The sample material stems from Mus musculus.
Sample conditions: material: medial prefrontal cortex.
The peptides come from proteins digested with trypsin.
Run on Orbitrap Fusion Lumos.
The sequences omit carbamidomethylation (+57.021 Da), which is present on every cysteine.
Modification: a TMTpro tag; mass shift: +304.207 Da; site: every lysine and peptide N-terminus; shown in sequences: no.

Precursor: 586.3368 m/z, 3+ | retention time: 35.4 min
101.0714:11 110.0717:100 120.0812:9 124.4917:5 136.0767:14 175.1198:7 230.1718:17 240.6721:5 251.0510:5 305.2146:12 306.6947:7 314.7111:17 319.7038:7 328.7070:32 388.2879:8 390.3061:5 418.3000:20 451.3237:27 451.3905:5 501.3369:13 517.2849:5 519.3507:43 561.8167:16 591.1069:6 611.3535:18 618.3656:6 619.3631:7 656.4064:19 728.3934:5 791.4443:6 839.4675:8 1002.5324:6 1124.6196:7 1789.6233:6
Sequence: LTHVYDLCK
Probability correct: 99%
Modifications: only the fixed ones
Monoisotopic mass: 1755.9839 Da
Mass error: +2.7 ppm
Explained intensity: 68%
Protein match: DNA-directed RNA polymerase II subunit RPB1 (Polr2a, P08775)
Residues: 141-149
Species: Mus musculus
Neutral mass: 1755.989 Da
Annotated peaks: 451.3237 y1, 611.3535 y2, 839.4675 y4, 1002.5324 y5, 418.3000 b1, 519.3507 b2, 656.4064 b3, 328.7070 b3++, 517.2849 b6++, 501.3369 b2-H2O, 319.7038 b3-H2O++, 390.3061 a1, 110.0717 Imm-H, 136.0767 Imm-Y, 305.2146 tag ion